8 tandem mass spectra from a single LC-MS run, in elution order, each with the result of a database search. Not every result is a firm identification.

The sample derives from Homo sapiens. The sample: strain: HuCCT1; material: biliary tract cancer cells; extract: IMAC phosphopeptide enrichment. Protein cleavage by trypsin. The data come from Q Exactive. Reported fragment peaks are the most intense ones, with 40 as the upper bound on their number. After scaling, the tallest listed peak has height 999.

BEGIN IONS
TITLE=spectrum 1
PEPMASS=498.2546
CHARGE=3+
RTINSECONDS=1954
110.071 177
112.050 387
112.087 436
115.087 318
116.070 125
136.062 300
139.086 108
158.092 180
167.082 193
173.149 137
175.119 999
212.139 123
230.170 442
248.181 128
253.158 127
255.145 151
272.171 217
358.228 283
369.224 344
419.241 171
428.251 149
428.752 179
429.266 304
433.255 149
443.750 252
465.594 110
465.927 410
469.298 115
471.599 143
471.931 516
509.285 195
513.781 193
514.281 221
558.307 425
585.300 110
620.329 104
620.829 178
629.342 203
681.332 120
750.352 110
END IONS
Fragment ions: 175.119 y1 +R, 272.171 y2 +P, 369.224 y3 +P, 358.228 b1 +(tmt)-Q, 429.266 b2 +A, 558.307 b3 +E, 629.342 b4 +A, 443.750 b6^2+ +TR, 158.092 y1-NH3, 255.145 y2-NH3, 509.285 y5-H3PO4, 419.241 y8-H3PO4^2+, 513.781 b8-H3PO4^2+, 465.594 precursor-H3PO4^3+, 112.087 R-NH3 immonium, 230.170 intact tag, 514.281 b8-H3PO4^2+ iso1
Peptide candidates:
1. (tmt)-QAEATRAS(ph)PPR - 0.90
2. (tmt)-QAEAT(ph)RASPPR - 0.10
These differ only in where the modification sits.
Formula: C56[13C]4H103N19[15N]O22P
Mass error: +1.5 ppm
Share of listed intensity explained: 54%
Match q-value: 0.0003
From protein: Uncharacterized protein C6orf132 (C6orf132, Q5T0Z8)
Species: Homo sapiens
Observed mass: 1491.742 Da
Order taken from the database: T5-R6, A7-S8

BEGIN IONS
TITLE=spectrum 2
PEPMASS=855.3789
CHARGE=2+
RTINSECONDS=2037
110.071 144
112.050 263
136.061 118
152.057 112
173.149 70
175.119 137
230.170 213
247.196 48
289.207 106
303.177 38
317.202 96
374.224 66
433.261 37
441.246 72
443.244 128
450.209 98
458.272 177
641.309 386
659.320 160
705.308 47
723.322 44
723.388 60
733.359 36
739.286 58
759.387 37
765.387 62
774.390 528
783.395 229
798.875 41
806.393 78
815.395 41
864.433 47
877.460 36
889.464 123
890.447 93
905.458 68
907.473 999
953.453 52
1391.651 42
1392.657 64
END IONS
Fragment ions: 175.119 y1 +R, 458.272 y4 +PSV, 723.388 y7 +GAH, 907.473 y9 +PS, 317.202 b1 +(tmt)-S, 374.224 b2 +G, 441.246 y4-NH3, 889.464 y9-H2O, 890.447 y9-NH3, 443.244 b3-H3PO4, 705.308 b5-H3PO4, 739.286 b5-CH4SO, 289.207 a1, 806.393 precursor-H3PO4^2+, 450.209 internal PSGAH, 110.071 H immonium, 230.170 intact tag
Peptide candidates:
1. (tmt)-SGS(ph)M(ox)DPSGAHPSVR - 0.99
Formula: C63[13C]4H110N20[15N]O27PS
Mass error: -0.6 ppm
Share of listed intensity explained: 51%
From protein: KH domain-containing, RNA-binding, signal transduction-associated protein 1 (KHDRBS1, Q07666)
Species: Homo sapiens
Observed mass: 1708.743 Da
Order taken from the database: S3-D5, P6-S7, G8-H10, P11-V13

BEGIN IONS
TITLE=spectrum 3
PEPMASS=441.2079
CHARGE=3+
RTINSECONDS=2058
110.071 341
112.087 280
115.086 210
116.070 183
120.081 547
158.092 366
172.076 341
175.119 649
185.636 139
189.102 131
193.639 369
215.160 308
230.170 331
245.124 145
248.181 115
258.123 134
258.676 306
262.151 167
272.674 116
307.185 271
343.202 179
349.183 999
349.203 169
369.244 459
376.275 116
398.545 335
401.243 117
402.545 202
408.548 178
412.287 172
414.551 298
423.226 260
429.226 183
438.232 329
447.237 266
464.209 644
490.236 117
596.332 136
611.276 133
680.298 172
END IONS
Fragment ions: 175.119 y1 +R, 262.151 y2 +S, 349.183 y3 +S, 464.209 y4 +D, 611.276 y5 +F, 193.639 b1^2+ +(tmt)-R, 272.674 b3^2+ +AS, 158.092 y1-NH3, 245.124 y2-NH3, 680.298 y6-H3PO4, 307.185 b4-H3PO4^2+, 438.232 b6-H3PO4^2+, 408.548 precursor-H3PO4^3+, 112.087 R-NH3 immonium, 120.081 F immonium, 230.170 intact tag
Peptide candidates:
1. (tmt)-RASS(ph)FDSSR - 0.98
Formula: C48[13C]4H86N16[15N]O21P
Mass error: -0.6 ppm
Share of listed intensity explained: 52%
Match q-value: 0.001
From protein: Pecanex-like protein 1 (PCNX1, Q96RV3)
Species: Homo sapiens
Observed mass: 1320.602 Da
Order taken from the database: A2-S3

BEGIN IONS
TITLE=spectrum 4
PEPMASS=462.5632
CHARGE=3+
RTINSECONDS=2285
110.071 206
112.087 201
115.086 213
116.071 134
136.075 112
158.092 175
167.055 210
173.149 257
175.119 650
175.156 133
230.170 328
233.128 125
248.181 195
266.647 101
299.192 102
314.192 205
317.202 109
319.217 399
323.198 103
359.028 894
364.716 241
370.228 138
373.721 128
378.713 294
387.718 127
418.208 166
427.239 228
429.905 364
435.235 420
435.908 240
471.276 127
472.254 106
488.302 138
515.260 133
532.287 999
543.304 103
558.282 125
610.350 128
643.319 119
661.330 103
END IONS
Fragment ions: 175.119 y1 +R, 435.235 y3 +PY, 532.287 y4 +P, 266.647 y4^2+, 661.330 y5 +E, 317.202 b1 +(tmt)-S, 158.092 y1-NH3, 418.208 y3-NH3, 515.260 y4-NH3, 643.319 y5-H2O, 370.228 b2-H2O, 471.276 b3-H3PO4, 314.192 b4-H3PO4^2+, 378.713 b5-H3PO4^2+, 427.239 b6-H3PO4^2+, 429.905 precursor-H3PO4^3+, 112.087 R-NH3 immonium, 136.075 Y immonium, 230.170 intact tag
Peptide candidates:
1. (tmt)-SAT(ph)REPPYR - 0.80
2. (tmt)-S(ph)ATREPPYR - 0.20
These differ only in where the modification sits.
From protein: Matrin-3 (MATR3, P43243)
Species: Homo sapiens
Observed mass: 1384.668 Da

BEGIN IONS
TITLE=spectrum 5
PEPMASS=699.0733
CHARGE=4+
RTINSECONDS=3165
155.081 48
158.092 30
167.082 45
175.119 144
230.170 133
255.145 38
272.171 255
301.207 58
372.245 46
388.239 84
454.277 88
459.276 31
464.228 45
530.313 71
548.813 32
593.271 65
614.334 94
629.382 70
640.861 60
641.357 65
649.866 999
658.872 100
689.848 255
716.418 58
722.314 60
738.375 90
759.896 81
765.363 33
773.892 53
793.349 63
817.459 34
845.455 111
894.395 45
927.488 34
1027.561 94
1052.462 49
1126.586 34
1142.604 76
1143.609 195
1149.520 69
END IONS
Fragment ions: 175.119 y1 +R, 464.228 y4 +AMS, 593.271 y5 +E, 722.314 y6 +E, 793.349 y7 +A, 894.395 y8 +T, 1052.462 y10 +GT, 1149.520 y11 +P, 301.207 b1 +(tmt)-A, 388.239 b2 +S, 614.334 b4 +PE, 158.092 y1-NH3, 689.848 b11-H3PO4^2+, 738.375 b12-H3PO4^2+, 773.892 b13-H3PO4^2+, 230.170 intact tag
Peptide candidates:
1. (tmt)-ASPEPQRENAS(ph)PAPGTTAEEAMSR - 0.99
Formula: C108[13C]4H183N33[15N]O45PS
Mass error: +0.1 ppm
Share of listed intensity explained: 33%
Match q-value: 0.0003
From protein: Large proline-rich protein BAG6 (BAG6, P46379)
Species: Homo sapiens
Observed mass: 2792.264 Da
Order taken from the database: P3-E4, P5-A13, G15-T16, A21-S23

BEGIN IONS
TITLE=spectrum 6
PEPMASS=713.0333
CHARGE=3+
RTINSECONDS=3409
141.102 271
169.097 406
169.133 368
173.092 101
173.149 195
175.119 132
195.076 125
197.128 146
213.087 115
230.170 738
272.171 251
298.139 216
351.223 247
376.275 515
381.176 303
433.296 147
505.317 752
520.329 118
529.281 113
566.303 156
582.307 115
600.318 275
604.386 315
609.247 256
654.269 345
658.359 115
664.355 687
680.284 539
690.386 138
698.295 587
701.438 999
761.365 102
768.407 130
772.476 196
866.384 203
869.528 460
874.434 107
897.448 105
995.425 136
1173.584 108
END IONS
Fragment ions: 376.275 y1 +K(tmt), 505.317 y2 +E, 604.386 y3 +V, 701.438 y4 +P, 351.223 y4^2+, 772.476 y5 +A, 869.528 y6 +P, 698.295 b4, 866.384 b6 +PA, 995.425 b7 +E, 529.281 b3-H3PO4, 609.247 b3-H2O, 600.318 b4-H3PO4, 680.284 b4-H2O, 768.407 b6-H3PO4, 897.448 b7-H3PO4, 141.102 internal AP-CO, 169.097 internal AP, 169.133 internal PV-CO, 173.092 internal TA, 197.128 internal PV, 298.139 internal PAE, 230.170 intact tag
Peptide candidates:
1. (tmt)-S(ph)ETAPAETATPAPVEK(tmt) - 0.95
2. (tmt)-SET(ph)APAETATPAPVEK(tmt) - 0.05
These differ only in where the modification sits.
Formula: C84[13C]8H152N19[15N]2O34P
Mass error: +1.1 ppm
Share of listed intensity explained: 71%
From protein: Histone H1.5 (H1-5, P16401)
Species: Homo sapiens
Observed mass: 2136.078 Da
Order taken from the database: S1-A4, P5-A6, T8-T10

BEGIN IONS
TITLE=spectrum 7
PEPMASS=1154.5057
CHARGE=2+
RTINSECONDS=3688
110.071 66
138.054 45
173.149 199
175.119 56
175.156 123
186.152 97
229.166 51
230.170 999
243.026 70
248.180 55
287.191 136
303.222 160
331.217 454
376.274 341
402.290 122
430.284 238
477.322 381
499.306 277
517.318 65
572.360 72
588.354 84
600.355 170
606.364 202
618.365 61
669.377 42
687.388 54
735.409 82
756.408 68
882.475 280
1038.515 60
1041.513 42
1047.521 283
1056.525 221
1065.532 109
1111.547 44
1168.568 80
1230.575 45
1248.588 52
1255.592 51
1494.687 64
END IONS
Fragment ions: 376.274 y1 +K(tmt), 477.322 y2 +T, 606.364 y3 +E, 735.409 y4 +E, 882.475 y5 +F, 1111.547 y7 +ND, 1168.568 y8 +G, 1255.592 y9 +S, 331.217 b1 +(tmt)-T, 430.284 b2 +V, 517.318 b3 +S, 618.365 b4 +T, 588.354 y3-H2O, 499.306 b3-H2O, 600.355 b4-H2O, 687.388 b5-H3PO4, 303.222 a1, 402.290 a2, 230.170 intact tag
Peptide candidates:
1. (tmt)-TVSTS(ph)S(ph)TSGNDFEETK(tmt) - 0.50
2. (tmt)-TVSTS(ph)ST(ph)SGNDFEETK(tmt) - 0.25
3. (tmt)-TVSTSS(ph)T(ph)SGNDFEETK(tmt) - 0.10
These differ only in where the modification sits.
From protein: Protein Shroom3 (SHROOM3, Q8TF72)
Species: Homo sapiens
Observed mass: 2306.997 Da

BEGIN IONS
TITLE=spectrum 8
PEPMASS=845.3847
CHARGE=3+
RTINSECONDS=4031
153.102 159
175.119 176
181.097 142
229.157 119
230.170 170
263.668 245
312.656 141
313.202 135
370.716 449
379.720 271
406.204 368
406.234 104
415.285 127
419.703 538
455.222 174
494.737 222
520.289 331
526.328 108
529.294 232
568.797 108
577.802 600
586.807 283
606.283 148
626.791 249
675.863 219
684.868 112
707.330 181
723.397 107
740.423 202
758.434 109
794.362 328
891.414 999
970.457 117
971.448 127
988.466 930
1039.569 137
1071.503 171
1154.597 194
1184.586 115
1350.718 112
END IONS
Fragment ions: 175.119 y1 +R, 406.204 y4 +SGS, 606.283 y6 +AE, 707.330 y7 +T, 794.362 y8 +S, 891.414 y9 +P, 988.466 y10 +P, 494.737 y10^2+, 229.157 b2^2+ +(tmt)-AR, 312.656 b3^2+ +S(ph), 419.703 b5^2+ +VD, 455.222 b6^2+ +A, 626.791 b9^2+ +LDD, 970.457 y10-H2O, 971.448 y10-NH3, 1071.503 y11-H3PO4, 1184.586 y12-H3PO4, 526.328 b3-H3PO4, 263.668 b3-H3PO4^2+, 313.202 b4-H3PO4^2+, 740.423 b5-H3PO4, 370.716 b5-H3PO4^2+, 406.234 b6-H3PO4^2+, 1039.569 b8-H3PO4, 520.289 b8-H3PO4^2+, 1154.597 b9-H3PO4, 577.802 b9-H3PO4^2+, 230.170 intact tag
Peptide candidates:
1. (tmt)-ARS(ph)VDALDDLT(ph)PPSTAESGSR - 0.99
Formula: C95[13C]4H167N28[15N]O44P2
Mass error: +0.8 ppm
Share of listed intensity explained: 80%
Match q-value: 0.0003
From protein: Lipolysis-stimulated lipoprotein receptor (LSR, Q86X29)
Species: Homo sapiens
Observed mass: 2533.132 Da
Order taken from the database: A1-R2, V4-D5, L7-D9, L10-T11, A16-E17, S18-S20